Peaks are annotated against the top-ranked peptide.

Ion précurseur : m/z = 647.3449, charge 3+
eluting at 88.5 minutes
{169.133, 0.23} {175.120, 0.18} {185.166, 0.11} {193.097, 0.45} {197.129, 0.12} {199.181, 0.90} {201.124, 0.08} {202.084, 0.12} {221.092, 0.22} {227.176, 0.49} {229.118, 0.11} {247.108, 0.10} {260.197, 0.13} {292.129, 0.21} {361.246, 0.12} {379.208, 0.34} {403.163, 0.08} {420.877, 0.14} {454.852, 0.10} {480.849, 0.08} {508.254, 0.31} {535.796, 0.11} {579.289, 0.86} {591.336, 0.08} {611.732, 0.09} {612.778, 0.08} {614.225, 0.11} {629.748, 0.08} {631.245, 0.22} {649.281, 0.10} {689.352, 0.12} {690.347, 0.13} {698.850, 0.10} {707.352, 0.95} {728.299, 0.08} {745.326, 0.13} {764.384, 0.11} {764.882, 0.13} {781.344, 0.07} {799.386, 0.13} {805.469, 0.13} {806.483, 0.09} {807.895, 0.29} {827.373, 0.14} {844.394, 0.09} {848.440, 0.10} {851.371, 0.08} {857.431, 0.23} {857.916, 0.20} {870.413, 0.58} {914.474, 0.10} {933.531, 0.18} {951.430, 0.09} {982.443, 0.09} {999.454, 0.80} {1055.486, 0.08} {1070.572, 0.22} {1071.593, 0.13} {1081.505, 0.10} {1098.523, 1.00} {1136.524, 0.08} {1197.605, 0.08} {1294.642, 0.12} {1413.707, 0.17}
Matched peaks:
- 260.197: y2+ +LK
- 361.246: y3+ +T
- 591.336: y5+ +TE
- 805.469: y7+ +TL
- 933.531: y8+ +Q
- 535.796: y9++ +H
- 1413.707: y12+ +PDM
- 707.352: y12++
- 764.384: y13++ +N
- 807.895: y14++ +S
- 857.431: y15++ +V
- 227.176: b2+ +IL
- 698.850: y12-NH3++
- 799.386: y14-NH3++
- 199.181: a2+
- 764.882: y13++ M+1
Assignment: ILVSNPDMHQTLTETLK (prob. 99%)
Molecular formula: C84H142N22O28S
Monoisotopic mass: 1939.0085 Da
Matched intensity: 31%
Bond coverage: 10 of 16
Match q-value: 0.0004
Protein match: DhaL domain-containing protein (SPD_0403, A0A0H2ZQS9)
Location: 483-499
Neutral mass: 1939.013 Da

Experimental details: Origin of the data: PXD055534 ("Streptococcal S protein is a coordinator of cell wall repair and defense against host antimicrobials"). Source species: Streptococcus pneumoniae D39. Sample conditions: strain: D39; material: cell lysate; medium: C+Y medium; time: exponential phase (OD600 0.2); extract: GFP-Trap pull-down. Digestion protease: trypsin. Data acquired on Orbitrap Exploris 480.